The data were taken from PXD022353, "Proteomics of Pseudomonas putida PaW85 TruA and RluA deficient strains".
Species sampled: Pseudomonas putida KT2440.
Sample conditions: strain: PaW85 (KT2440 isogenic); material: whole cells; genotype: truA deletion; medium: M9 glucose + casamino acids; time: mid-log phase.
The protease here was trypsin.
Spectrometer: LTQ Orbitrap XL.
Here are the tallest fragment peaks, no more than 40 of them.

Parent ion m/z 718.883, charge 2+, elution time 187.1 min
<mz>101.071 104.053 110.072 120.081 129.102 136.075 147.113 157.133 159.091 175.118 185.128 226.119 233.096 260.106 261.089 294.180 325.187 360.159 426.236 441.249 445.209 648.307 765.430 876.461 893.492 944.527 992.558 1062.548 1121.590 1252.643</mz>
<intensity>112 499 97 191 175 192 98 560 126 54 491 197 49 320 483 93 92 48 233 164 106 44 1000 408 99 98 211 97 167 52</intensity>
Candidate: ALMEVQPQVFFK
Posterior probability: 0.99
Modifications: none
Molecular formula: C68H105N15O17S
Bonds covered: 8 of 11
Protein's organism: Pseudomonas putida
Ion assignments: 101.07 = Imm-Q | 104.05 = Imm-M | 120.08 = Imm-F | 129.10 = y1-H2O | 147.11 = y1 | 157.13 = a2 | 185.13 = b2 | 226.12 = internal QP | 233.10 = internal ME-CO | 261.09 = internal ME | 294.18 = y2 | 325.19 = internal VQP | 360.16 = internal MEV | 441.25 = y3 | 445.21 = b4 | 765.43 = y6 | 876.46 = y7-NH3 | 893.49 = y7 | 992.56 = y8 | 1121.59 = y9 | 1252.64 = y10